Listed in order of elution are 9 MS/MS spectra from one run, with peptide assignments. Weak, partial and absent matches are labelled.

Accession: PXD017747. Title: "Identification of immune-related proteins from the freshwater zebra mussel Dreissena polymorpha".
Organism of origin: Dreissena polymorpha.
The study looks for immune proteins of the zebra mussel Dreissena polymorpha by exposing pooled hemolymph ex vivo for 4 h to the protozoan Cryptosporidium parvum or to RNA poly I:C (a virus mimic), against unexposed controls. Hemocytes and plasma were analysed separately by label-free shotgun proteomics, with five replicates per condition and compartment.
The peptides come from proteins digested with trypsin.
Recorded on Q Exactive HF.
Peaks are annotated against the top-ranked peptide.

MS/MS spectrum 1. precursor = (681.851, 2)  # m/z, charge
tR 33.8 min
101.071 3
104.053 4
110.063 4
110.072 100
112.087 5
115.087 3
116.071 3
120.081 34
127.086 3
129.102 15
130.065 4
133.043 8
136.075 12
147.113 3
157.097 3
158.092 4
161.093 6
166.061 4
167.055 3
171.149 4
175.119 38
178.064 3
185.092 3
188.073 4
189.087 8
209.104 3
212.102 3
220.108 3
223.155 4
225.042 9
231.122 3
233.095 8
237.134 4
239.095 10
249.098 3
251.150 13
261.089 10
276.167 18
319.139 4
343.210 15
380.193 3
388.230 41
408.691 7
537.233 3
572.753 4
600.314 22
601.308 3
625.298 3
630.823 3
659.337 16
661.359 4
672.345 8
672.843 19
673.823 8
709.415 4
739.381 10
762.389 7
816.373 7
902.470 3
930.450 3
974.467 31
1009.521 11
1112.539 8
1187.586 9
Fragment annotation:
mz,ion
175.119,y1
388.230,y3
600.314,y5
630.823,y11^2
189.087,b2
762.389,b7
974.467,b9
1187.586,b11
158.092,y1-NH3
739.381,y6-NH3
1009.521,y9-NH3
161.093,a2
672.345,parent-H2O^2
672.843,parent-NH3^2
319.139,internal-FGN
112.087,R-NH3 immonium
120.081,F immonium
Leading candidate: TSFGNVRPDVNR as its M+1 isotope
Probability correct: 60%

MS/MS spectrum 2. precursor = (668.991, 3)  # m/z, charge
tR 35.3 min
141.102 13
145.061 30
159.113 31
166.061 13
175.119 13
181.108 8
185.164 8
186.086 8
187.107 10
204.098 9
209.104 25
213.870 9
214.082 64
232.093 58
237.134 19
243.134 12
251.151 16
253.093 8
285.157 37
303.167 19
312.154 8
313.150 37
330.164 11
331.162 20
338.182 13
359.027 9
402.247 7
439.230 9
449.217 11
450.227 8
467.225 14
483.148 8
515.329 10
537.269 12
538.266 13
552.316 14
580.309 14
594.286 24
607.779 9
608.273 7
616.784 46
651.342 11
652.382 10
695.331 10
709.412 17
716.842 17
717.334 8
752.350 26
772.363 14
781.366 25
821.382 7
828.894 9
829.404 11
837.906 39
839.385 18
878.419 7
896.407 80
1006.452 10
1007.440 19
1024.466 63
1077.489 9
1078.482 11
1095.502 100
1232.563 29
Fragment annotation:
mz,ion
175.119,y1
450.227,y4
594.286,y6
695.331,y7
752.350,y8
839.385,y9
896.407,y10
1024.466,y11
1095.502,y12
1232.563,y13
616.784,y13^2
716.842,y15^2
781.366,y16^2
837.906,y17^2
145.061,b2
232.093,b3
331.162,b4
821.382,y9-H2O
1006.452,y11-H2O
1007.440,y11-NH3
1077.489,y12-H2O
1078.482,y12-NH3
607.779,y13-H2O^2
608.273,y13-NH3^2
772.363,y16-H2O^2
828.894,y17-H2O^2
214.082,b3-H2O
313.150,b4-H2O
204.098,a3
303.167,a4
159.113,internal-SV-CO
181.108,internal-HA-CO
186.086,internal-QG
187.107,internal-SV
209.104,internal-HA
243.134,internal-IE
251.151,internal-LH
312.154,internal-IES-H2O
330.164,internal-IES
338.182,internal-SLH
467.225,internal-ESLH
Leading candidate: SGSVIESLHAQGSGTGSSSTR
Probability correct: 75%

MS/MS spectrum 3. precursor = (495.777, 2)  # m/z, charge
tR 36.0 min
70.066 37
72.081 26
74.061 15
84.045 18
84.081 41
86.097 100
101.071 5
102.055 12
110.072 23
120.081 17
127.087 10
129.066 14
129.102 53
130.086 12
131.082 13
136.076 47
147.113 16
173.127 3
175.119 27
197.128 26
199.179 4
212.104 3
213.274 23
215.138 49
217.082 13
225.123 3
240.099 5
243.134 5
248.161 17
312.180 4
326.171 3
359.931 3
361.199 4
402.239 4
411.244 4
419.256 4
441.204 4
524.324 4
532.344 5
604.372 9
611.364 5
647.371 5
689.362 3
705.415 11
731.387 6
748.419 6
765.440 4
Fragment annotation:
mz,ion
147.113,y1
248.161,y2
419.256,y3
532.344,y4
647.371,y5
748.419,y6
243.134,b2
129.102,y1-H2O
130.086,y1-NH3
402.239,y3-NH3
731.387,y6-NH3
225.123,b2-H2O
326.171,b3-H2O
102.055,a1
215.138,a2
74.061,T immonium
84.045,E-H2O immonium
84.081,K-NH3 immonium
86.097,L/I immonium
Leading candidate: EITDLK[+43.0058]TK
Probability correct: 75%

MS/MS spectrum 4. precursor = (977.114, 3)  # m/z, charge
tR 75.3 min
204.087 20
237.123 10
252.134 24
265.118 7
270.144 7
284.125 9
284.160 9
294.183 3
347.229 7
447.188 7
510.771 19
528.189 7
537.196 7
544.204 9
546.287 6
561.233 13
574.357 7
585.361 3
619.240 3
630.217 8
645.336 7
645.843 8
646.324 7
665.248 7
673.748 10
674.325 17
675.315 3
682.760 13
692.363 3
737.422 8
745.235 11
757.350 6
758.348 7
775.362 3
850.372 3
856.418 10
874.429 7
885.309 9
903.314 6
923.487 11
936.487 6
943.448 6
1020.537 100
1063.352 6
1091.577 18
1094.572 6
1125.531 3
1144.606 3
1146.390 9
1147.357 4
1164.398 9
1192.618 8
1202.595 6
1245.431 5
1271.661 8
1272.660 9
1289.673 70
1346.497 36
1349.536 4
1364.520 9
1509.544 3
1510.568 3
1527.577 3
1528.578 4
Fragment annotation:
mz,ion
347.229,y3
574.357,y5
737.422,y6
923.487,y8
1020.537,y9
510.771,y9^2
1091.577,y10
546.287,y10^2
1192.618,y11
1289.673,y12
645.336,y12^2
630.217,b5
745.235,b6
903.314,b8
1063.352,b9
1164.398,b10
1364.520,b12
682.760,b12^2
1527.577,b13
1271.661,y12-H2O
1272.660,y12-NH3
885.309,b8-H2O
1146.390,b10-H2O
1147.357,b10-NH3
1245.431,b11-H2O
1346.497,b12-H2O
673.748,b12-H2O^2
1509.544,b13-H2O
1510.568,b13-NH3
237.123,internal-TY-CO
252.134,internal-PTA-H2O
265.118,internal-TY
270.144,internal-PTA
284.125,internal-PGE
447.188,internal-PGEY
561.233,internal-PGEYN
645.843,y12^2 isotope
1528.578,b13 isotope
Leading candidate: C[+39.9949]KDNEDGTC[+57.0215]TVTYLPTAPGEYNITVK
Probability correct: 70%

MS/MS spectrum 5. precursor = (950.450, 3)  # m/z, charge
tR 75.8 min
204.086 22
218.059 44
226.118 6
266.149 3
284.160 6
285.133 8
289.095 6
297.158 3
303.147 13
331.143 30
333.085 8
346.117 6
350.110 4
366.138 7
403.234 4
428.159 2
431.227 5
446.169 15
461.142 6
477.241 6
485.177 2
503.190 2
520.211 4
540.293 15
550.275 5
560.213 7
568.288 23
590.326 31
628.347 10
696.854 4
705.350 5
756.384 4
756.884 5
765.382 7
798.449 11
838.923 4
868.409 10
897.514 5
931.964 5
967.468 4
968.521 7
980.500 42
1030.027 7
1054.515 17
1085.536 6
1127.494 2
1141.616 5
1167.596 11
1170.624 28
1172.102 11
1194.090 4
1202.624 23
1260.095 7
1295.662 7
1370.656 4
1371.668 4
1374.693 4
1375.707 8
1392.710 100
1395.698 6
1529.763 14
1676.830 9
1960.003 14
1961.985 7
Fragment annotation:
mz,ion
477.241,y4
590.326,y5
705.350,y6
868.409,y7
967.468,y8
1054.515,y9
1167.596,y10
1295.662,y11
1392.710,y12
696.854,y12^2
1529.763,y13
765.382,y13^2
1676.830,y14
838.923,y14^2
931.964,y16^2
1960.003,y17
980.500,y17^2
1030.027,y18^2
1260.095,y22^2
218.059,b2
331.143,b3
446.169,b4
503.190,b5
1374.693,y12-H2O
756.384,y13-H2O^2
756.884,y13-NH3^2
1085.536,y19-NH3^2
1194.090,y21-NH3^2
428.159,b4-H2O
485.177,b5-H2O
303.147,a3
226.118,internal-PQ
266.149,internal-VPS-H2O
284.160,internal-VPS
285.133,internal-FH
289.095,internal-C[+57.0215]Q
333.085,internal-DGC[+57.0215]
346.117,internal-GC[+57.0215]Q
431.227,internal-PSVF
461.142,internal-DGC[+57.0215]Q
568.288,internal-PSVFH
Leading candidate: C[+57.0215]GLDGC[+57.0215]QVPSVFHPQLSVYDISSQR
Probability correct: 75%

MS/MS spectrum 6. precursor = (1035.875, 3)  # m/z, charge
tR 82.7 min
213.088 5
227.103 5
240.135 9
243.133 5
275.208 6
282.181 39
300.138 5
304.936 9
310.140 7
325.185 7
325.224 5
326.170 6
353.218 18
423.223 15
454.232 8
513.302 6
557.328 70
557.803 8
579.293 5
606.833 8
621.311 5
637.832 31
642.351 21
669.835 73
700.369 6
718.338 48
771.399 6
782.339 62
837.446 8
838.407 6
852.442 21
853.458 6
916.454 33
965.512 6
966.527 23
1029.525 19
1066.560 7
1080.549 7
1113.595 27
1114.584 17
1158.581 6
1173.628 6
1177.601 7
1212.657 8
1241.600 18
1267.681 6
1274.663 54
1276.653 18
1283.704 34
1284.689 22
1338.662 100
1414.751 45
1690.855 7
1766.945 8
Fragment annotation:
mz,ion
557.328,y5
916.454,y8
1029.525,y9
1241.600,y11
621.311,y11^2
1338.662,y12
669.835,y12^2
1690.855,y16
513.302,b5
966.527,b9
1113.595,b10
1212.657,b11
606.833,b11^2
1283.704,b12
642.351,b12^2
1414.751,b13
1766.945,b17
1274.663,b24^2
852.442,y8-CH4SO
1177.601,y11-CH4SO
637.832,y12-CH4SO^2
213.088,internal-DP
227.103,internal-PE
243.133,internal-LE
282.181,internal-PAL
300.138,internal-AMP
310.140,internal-PPD
325.185,internal-PNL
326.170,internal-PDL
353.218,internal-PALA
423.223,internal-PPDL
454.232,internal-PNLE
700.369,internal-PNLEFV
Leading candidate: KLVGDPNLEFVAMPALAPPDLPM[+15.9949]DPELAK as its M+1 isotope
Probability correct: 90%
Modifications: oxidation on M23
Monoisotopic mass: 3103.5974 Da
Bond coverage: 11 of 28
Order not fixed by the main ion series: K1-D5, P6-E9, P14-A17, P19-D20, P22-D24, P25-K29

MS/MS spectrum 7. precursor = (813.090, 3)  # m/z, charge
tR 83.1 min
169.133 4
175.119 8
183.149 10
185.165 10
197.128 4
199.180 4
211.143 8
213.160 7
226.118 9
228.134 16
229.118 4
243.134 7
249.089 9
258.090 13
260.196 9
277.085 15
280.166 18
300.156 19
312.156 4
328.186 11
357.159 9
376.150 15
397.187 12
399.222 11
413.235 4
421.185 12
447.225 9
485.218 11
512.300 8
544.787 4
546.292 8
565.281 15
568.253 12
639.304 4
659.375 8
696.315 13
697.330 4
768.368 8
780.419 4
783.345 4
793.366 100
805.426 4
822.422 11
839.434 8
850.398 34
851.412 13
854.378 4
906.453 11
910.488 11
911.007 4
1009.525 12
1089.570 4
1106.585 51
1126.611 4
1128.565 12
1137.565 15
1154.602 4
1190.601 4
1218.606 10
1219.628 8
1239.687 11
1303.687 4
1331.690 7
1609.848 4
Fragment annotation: no ion series assigned
Leading candidate: not identified

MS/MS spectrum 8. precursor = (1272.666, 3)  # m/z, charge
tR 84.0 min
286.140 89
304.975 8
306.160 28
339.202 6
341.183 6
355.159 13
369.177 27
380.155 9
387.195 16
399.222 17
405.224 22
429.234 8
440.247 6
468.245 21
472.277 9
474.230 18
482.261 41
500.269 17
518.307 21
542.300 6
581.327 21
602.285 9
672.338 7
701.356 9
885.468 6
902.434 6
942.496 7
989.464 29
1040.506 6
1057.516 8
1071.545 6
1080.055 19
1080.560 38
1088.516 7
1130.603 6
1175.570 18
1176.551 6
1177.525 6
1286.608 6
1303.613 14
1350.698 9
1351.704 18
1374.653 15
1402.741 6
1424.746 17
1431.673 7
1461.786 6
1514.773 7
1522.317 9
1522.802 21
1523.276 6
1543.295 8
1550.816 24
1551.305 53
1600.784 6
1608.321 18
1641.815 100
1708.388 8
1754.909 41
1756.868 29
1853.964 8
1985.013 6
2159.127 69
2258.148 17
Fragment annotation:
mz,ion
387.195,y3
474.230,y4
602.285,y5
701.356,y6
902.434,y8
989.464,y9
1088.516,y10
1175.570,y11
1303.613,y12
1431.673,y13
1641.815,y15
1754.909,y16
1853.964,y17
2159.127,y20
1080.055,y20^2
2258.148,y21
1350.698,y25^2
1522.317,y28^2
1550.816,y29^2
1608.321,y30^2
1708.388,y32^2
286.140,b3
399.222,b4
500.269,b5
1286.608,y12-NH3
1071.545,y20-NH3^2
482.261,b5-H2O
581.327,b6-H2O
472.277,a5
339.202,internal-PIQ
369.177,internal-VDGP
405.224,internal-VPAH
429.234,internal-LTVD
518.307,internal-PAHVL
1080.560,y20^2 isotope
1551.305,y29^2 isotope
Leading candidate: DGILTVDGPVFSNQLVPAHVLPIQQSVSNSVQSPDR as its M+2 isotope
Probability correct: 99%
Modifications: none
Monoisotopic mass: 3812.9697 Da
Bond coverage: 22 of 35
Order not fixed by the main ion series: D1-I3, P9-F11, S12-L15, P17-H19, P22-I23, N29-S30, P34-R36

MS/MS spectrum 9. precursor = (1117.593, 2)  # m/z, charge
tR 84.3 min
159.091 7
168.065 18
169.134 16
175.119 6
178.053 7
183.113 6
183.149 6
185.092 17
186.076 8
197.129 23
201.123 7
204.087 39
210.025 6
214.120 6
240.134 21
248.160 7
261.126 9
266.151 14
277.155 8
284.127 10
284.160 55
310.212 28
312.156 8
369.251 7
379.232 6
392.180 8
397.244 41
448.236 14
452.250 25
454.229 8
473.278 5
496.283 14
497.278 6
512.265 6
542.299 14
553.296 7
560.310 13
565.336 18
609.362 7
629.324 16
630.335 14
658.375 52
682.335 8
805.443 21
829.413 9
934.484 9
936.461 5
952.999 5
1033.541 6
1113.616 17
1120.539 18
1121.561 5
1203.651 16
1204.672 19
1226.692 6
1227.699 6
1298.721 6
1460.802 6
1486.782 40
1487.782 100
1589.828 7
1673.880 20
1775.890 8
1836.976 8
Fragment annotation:
mz,ion
448.236,y4
658.375,y6
805.443,y7
934.484,y8
1033.541,y9
1203.651,y11
1486.782,y14
185.092,b2
284.160,b3
397.244,b4
560.310,b5
1298.721,b13
266.151,b3-H2O
379.232,b4-H2O
542.299,b5-H2O
629.324,b6-H2O
369.251,a4
310.212,internal-PVL
454.229,internal-PADGI
473.278,internal-PVLY
553.296,internal-PADGIV
1487.782,y14 isotope
Leading candidate: SPVLYSVPADGIVEFPISVDK as its M+2 isotope
Probability correct: 99%
Modifications: none
Monoisotopic mass: 2231.1726 Da
Bond coverage: 11 of 20
Order not fixed by the main ion series: S1-P2, S6-V7, P8-D10, G11-I12, P16-I17, S18-K21